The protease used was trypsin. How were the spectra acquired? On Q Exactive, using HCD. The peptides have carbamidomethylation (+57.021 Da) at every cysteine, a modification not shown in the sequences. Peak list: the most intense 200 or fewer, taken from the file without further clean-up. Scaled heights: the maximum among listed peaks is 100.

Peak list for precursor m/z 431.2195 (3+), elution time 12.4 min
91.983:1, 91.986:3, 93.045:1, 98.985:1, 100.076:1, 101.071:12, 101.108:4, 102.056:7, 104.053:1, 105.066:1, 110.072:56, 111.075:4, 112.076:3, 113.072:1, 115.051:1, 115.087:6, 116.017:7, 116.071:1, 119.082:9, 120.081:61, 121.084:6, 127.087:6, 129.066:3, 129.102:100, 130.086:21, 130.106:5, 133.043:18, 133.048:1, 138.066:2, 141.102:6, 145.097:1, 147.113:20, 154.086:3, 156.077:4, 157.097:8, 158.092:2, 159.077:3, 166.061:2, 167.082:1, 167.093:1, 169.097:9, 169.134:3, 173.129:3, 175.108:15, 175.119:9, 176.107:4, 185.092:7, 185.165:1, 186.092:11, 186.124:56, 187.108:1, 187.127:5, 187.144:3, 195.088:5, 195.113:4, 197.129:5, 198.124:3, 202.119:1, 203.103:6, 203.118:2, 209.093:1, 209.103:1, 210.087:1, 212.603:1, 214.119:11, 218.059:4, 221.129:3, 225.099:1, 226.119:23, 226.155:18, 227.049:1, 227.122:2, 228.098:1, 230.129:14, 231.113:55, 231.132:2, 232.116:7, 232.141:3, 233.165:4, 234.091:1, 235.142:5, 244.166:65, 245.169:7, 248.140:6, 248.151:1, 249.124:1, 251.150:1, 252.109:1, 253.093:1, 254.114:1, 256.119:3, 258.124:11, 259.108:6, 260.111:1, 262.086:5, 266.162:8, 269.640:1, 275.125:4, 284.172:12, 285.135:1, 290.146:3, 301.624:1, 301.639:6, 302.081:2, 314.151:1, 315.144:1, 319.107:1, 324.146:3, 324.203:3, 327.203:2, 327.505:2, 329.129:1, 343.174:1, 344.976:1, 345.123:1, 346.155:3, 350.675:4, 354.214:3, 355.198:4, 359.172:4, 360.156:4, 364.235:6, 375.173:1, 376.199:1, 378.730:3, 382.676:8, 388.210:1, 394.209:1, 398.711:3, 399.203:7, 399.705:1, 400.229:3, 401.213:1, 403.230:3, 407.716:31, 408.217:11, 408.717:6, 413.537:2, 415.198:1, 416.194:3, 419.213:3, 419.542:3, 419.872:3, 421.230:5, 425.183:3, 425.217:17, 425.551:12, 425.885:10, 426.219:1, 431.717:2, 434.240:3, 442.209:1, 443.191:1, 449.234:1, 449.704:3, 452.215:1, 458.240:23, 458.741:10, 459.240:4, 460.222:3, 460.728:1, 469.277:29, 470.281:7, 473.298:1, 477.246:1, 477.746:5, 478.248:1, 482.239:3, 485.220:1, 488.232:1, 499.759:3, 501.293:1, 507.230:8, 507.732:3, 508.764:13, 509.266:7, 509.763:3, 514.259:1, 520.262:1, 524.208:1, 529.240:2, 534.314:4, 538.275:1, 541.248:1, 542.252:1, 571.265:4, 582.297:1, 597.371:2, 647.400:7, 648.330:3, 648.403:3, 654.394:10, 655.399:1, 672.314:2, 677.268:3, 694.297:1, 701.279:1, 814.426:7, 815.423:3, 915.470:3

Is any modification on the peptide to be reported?
Nope.

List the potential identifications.
1. QFTTCGKPQPK: 0.99

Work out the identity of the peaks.
* 101.071 = a_1
* 101.108 = imm K
* 120.081 = imm F
* 121.084 = imm F isotope
* 129.102 = y_1-H2O
* 130.086 = y_1-NH3
* 130.106 = y_1-H2O isotope
* 133.043 = imm C(cam)
* 147.113 = y_1
* 226.155 = y_2-H2O
* 235.142 = y_4^2
* 244.166 = y_2
* 245.169 = y_2 isotope
* 248.140 = a_2
* 258.124 = b_2-H2O
* 259.108 = b_2-NH3
* 260.111 = b_2-NH3 isotope
* 319.107 = internal-TCG
* 346.155 = internal-CGK
* 354.214 = y_3-H2O
* 355.198 = y_3-NH3
* 359.172 = b_3-H2O
* 360.156 = b_3-NH3
* 399.203 = y_7-NH3^2
* 399.705 = y_7-NH3^2 isotope
* 407.716 = y_7^2
* 408.217 = y_7^2 isotope
* 408.717 = y_7^2 2nd isotope
* 425.217 = prec-H2O^3
* 425.551 = prec-H2O^3 isotope
* 425.885 = prec-H2O^3 2nd isotope
* 426.219 = prec-H2O^3 3rd isotope
* 449.234 = y_8-H2O^2
* 458.240 = y_8^2
* 458.741 = y_8^2 isotope
* 459.240 = y_8^2 2nd isotope
* 460.222 = b_4-H2O
* 469.277 = y_4
* 470.281 = y_4 isotope
* 499.759 = y_9-H2O^2
* 508.764 = y_9^2
* 509.266 = y_9^2 isotope
* 509.763 = y_9^2 2nd isotope
* 582.297 = y_10^2
* 597.371 = y_5
* 654.394 = y_6
* 655.399 = y_6 isotope
* 677.268 = b_6-H2O
* 814.426 = y_7
* 815.423 = y_7 isotope
* 915.470 = y_8

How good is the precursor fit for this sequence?
The calculated m/z is 431.2203, so the error is -1.8 ppm.

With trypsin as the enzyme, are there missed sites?
There are none.

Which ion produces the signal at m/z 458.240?
m/z 458.240 = y_8^2; the last 8 residues (TCGKPQPK), charge 2+.